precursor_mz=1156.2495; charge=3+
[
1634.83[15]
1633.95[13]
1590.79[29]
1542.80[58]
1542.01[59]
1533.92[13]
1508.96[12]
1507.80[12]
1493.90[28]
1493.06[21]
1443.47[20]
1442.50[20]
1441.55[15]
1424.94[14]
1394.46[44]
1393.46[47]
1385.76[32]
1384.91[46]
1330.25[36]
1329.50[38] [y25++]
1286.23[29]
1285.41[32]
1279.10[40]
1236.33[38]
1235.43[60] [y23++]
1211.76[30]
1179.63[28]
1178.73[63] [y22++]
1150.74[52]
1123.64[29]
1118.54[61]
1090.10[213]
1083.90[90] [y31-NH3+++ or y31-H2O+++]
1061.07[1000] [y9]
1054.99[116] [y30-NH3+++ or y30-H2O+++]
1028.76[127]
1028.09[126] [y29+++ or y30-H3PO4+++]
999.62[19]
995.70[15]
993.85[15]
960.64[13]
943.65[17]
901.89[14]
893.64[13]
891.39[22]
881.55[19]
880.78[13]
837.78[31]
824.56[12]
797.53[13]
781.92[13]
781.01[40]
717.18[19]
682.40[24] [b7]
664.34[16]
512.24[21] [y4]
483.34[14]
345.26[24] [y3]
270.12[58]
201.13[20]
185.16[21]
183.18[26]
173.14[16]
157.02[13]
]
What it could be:
1. VTSPPTVQSTISSSPIHQLSSTIGTYATLS(ph)PTK	probable
Modifications: phosphorylation on S30
Formula: C148H245N38O55P
Calculated mass: 3465.7280 Da
Matched intensity: 48%
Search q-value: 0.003
Protein: Catenin delta-2 (Ctnnd2, O35927)
Residues: 328-360
Organism: Mus musculus
Order not fixed by the main ion series: V1-V7, S9-T10, S12-G24, T25-L29, P31-K33

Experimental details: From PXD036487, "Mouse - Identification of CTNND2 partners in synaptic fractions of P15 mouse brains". Species of origin: Mus musculus. Protein digestion was performed with trypsin. Instrument and fragmentation method: Orbitrap Fusion, HCD. MS2 resolution: low (0.5 m/z tolerance).